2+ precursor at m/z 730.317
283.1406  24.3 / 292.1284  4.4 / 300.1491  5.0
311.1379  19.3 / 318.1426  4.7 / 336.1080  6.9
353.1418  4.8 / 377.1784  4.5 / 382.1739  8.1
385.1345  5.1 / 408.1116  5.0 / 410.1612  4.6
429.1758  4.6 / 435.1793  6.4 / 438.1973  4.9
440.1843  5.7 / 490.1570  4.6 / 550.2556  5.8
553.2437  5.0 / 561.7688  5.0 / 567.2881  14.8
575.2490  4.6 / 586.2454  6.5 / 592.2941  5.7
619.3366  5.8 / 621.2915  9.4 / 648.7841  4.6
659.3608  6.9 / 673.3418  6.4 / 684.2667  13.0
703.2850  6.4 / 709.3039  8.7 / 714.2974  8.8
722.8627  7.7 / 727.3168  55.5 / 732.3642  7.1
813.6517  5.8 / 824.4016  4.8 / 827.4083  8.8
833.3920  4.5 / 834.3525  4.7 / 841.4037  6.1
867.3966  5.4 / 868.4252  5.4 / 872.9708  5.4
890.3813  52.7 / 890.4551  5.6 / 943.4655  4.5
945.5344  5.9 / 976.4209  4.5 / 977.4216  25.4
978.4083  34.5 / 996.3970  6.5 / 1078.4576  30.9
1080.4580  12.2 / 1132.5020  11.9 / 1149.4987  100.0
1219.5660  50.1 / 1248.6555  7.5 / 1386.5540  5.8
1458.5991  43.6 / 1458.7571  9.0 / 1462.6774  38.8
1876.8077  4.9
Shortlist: {"FYATSYC(cam)TAYGR": "99%"}
PTMs: carbamidomethylation on C7 | Formula: C66H90N16O20S | Calculated monoisotopic mass: 1458.6238 Da | Cleavages seen: 6 of 11 | From protein: Stabilizer of axonemal microtubules 4 (Saxo4, Q148A4) | Location: 27-38 | Taxon: Mus musculus | Measured neutral mass: 1458.619 Da
Fragment annotation:
y10: 1149.50
y6: 727.32
y7: 890.38
y9: 1078.46
y8: 977.42
a2: 283.14
b2: 311.14
y5: 567.29
y6-H2O: 709.30
b3: 382.17
y5-NH3: 550.26
y10^2: 575.25
int(AYG): 292.13

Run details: Sample organism: Mus musculus. Sample conditions: material: sperm from caudal epididymis; time: 8 weeks old; multiplexed genotypes: Tmem232 knockout and wild type. The proteins were cleaved with trypsin. The experiment used timsTOF Pro as its mass spectrometer. Multiply charged fragments may be listed at their singly charged m/z, since the data were charge-deconvoluted.